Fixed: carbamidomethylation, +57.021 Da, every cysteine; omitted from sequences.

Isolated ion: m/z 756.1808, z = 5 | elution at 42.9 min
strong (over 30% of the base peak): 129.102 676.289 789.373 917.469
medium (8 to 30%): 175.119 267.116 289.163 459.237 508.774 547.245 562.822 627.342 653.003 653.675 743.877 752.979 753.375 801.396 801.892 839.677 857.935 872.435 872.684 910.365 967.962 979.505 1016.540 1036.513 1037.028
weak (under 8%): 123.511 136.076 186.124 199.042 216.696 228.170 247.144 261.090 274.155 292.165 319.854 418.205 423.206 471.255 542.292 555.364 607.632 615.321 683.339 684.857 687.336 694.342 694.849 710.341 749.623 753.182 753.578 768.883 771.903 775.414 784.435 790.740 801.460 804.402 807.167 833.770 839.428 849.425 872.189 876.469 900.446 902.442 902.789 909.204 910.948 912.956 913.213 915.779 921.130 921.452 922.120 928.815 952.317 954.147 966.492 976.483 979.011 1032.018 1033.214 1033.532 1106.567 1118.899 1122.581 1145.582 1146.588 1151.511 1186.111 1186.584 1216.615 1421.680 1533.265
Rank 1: KYMEENDQLKKGAAVDGGKLDVGNAEVKLEEENR
Confidence in the match: very strong, 99%
Molecular formula: C159H262N46O58S
Calculated mass: 3775.8687 Da
Error: -0.3 ppm
Share of listed intensity explained: 52%
Source protein: B-cell receptor-associated protein 31 (BCAP31, P51572)
Taxon: Homo sapiens
Order taken from the database: K1-Y2, E4-D7, Q8-L9, G12-V15, G23-N24
Marked peaks:
* 136.08 = imm(Y)
* 175.12 = y1
* 186.12 = internal-KG
* 228.17 = internal-VK
* 261.09 = internal-ME
* 274.16 = b2-H2O
* 289.16 = y2
* 292.17 = b2
* 418.21 = y3
* 423.21 = b3
* 459.24 = y7++
* 508.77 = y8++
* 547.25 = y4
* 607.63 = b16+++
* 653.00 = y18+++
* 676.29 = y5
* 694.34 = y12++
* 694.85 = y12++ M+1
* 743.88 = y13++
* 789.37 = y6
* 790.74 = y23+++
* 801.40 = y14++
* 801.89 = y14++ M+1
* 849.43 = y15-NH3++
* 857.94 = y15++
* 900.45 = y7-NH3
* 902.44 = b16-NH3++
* 910.37 = b7
* 910.95 = b16++
* 917.47 = y7
* 921.13 = b26+++
* 954.15 = b27+++
* 967.96 = b18++
* 979.01 = y18++
* 979.51 = y18++ M+1
* 1016.54 = y8
* 1032.02 = b19++
* 1036.51 = y19++
* 1118.90 = y31+++
* 1145.58 = y9
* 1146.59 = y9 M+1
* 1151.51 = b9
* 1186.58 = b22-H2O++
* 1216.62 = y10

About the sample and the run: Organism: Homo sapiens. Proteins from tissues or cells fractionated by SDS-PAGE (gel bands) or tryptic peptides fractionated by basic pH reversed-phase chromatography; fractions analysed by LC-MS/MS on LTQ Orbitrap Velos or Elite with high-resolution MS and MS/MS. Sample details: clinical group: histologically normal; time: fetal; material: ovary; extract: basic reversed-phase peptide fractionation; method: basic reversed-phase fractionation, LTQ Orbitrap Elite; fraction: 15. The digest was prepared with trypsin. Fragmented by HCD.